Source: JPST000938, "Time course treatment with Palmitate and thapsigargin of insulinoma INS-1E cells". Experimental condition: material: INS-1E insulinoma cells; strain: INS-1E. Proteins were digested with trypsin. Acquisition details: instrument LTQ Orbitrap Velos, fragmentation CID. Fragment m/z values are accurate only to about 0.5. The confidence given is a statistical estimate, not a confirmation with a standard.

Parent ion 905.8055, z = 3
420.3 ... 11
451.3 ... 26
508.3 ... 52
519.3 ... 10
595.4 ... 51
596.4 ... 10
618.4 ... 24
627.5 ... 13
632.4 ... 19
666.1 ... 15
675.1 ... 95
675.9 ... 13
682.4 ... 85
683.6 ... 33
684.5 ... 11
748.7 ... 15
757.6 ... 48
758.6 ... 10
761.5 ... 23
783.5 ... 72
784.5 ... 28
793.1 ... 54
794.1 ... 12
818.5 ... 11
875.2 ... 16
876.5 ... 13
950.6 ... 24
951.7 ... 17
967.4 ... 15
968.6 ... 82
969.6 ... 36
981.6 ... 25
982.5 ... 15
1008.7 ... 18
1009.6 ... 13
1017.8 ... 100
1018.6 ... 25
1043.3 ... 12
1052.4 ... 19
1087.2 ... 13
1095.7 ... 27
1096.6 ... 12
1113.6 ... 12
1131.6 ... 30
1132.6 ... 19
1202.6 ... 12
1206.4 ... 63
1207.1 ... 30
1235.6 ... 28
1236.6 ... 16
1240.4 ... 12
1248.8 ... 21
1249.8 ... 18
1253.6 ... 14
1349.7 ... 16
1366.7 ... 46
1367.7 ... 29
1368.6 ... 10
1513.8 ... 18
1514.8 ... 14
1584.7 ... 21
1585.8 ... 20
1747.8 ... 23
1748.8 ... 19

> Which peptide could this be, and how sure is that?
(itraq8)-DVLEGYNGTIFAYGQTSSGK(itraq8)
Match confidence: 0.99

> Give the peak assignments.
* 420.3 = b1
* 451.3 = y1
* 508.3 = y2
* 519.3 = b2
* 595.4 = y3
* 596.4 = y3 13C
* 627.5 = b9^2+
* 632.4 = b3
* 675.1 = b10-H2O^2+ or y10^2+
* 682.4 = y4
* 683.6 = y4 13C
* 757.6 = b11^2+
* 761.5 = b4
* 783.5 = y5
* 784.5 = y5 13C
* 793.1 = b12^2+
* 818.5 = b5
* 950.6 = y7-H2O
* 951.7 = y7-H2O 13C
* 968.6 = y7
* 969.6 = y7 13C
* 981.6 = b6
* 982.5 = b6 13C
* 1008.7 = b16-H2O^2+
* 1017.8 = b16^2+
* 1095.7 = b18-H2O^2+ or b7
* 1113.6 = y8-H2O
* 1131.6 = y8
* 1132.6 = y8 13C
* 1202.6 = y9
* 1235.6 = b9-H2O
* 1253.6 = b9
* 1349.7 = y10
* 1366.7 = b10
* 1367.7 = b10 13C
* 1513.8 = b11
* 1514.8 = b11 13C
* 1584.7 = b12
* 1585.8 = b12 13C
* 1747.8 = b13
* 1748.8 = b13 13C

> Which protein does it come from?
Kinesin-1 heavy chain (Kif5b, Q2PQA9, Rattus norvegicus), residues 72 to 91 (shared; other genes: 1).

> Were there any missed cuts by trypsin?
It has none.

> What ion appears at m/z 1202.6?
m/z 1202.6 is labelled y9, which refers to the last 9 residues (AYGQTSSGK), charge 1+.